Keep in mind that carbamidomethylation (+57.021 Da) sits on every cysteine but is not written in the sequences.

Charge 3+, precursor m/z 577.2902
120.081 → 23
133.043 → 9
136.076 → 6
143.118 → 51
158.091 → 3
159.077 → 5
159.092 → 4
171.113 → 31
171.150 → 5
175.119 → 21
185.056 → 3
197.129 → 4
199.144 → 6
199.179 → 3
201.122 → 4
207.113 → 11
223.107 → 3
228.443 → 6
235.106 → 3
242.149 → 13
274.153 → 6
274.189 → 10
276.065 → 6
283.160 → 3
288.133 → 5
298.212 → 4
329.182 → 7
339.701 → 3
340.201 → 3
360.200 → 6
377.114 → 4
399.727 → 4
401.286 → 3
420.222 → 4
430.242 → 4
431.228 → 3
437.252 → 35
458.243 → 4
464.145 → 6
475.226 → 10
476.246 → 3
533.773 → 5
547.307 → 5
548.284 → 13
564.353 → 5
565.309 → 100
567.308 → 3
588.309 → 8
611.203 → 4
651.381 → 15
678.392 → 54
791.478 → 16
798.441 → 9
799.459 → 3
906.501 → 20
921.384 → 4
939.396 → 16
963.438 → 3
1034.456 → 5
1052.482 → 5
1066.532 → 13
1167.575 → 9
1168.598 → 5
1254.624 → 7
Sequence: GLASFSTCDLIQYVR
Reliability: secure, 99%
Runners-up: none close
Bonds covered: 13 of 14; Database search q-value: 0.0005
Identified fragments: Imm-F at 120.08, Imm-C(cam) at 133.04, Imm-Y at 136.08, a2 at 143.12, y1-NH3 at 158.09, internal AS at 159.08, b2 at 171.11, y1 at 175.12, internal SF-CO at 207.11, internal SF at 235.11, b3 at 242.15, y2 at 274.19, internal CD at 276.07, y4^2 at 283.16, b4 at 329.18, y5^2 at 339.70, internal TCD at 377.11, y3-NH3 at 420.22, y3 at 437.25, b5-H2O at 458.24, internal STCD at 464.15, b5 at 476.25, y8^2 at 533.77, y4-NH3 at 548.28, y4 at 565.31, y5 at 678.39, y6 at 791.48, y7 at 906.50, b9-H2O at 921.38, b9 at 939.40, b10-H2O at 1034.46, b10 at 1052.48, y8 at 1066.53, y9 at 1167.58, y10 at 1254.62

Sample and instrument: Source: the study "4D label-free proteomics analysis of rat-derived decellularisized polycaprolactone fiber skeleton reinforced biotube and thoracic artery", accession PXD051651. The sample under study is from Rattus norvegicus. Experimental condition: material: decellularized polycaprolactone fiber reinforced biotube. The digest was prepared with trypsin. These are HCD spectra acquired on Orbitrap Fusion.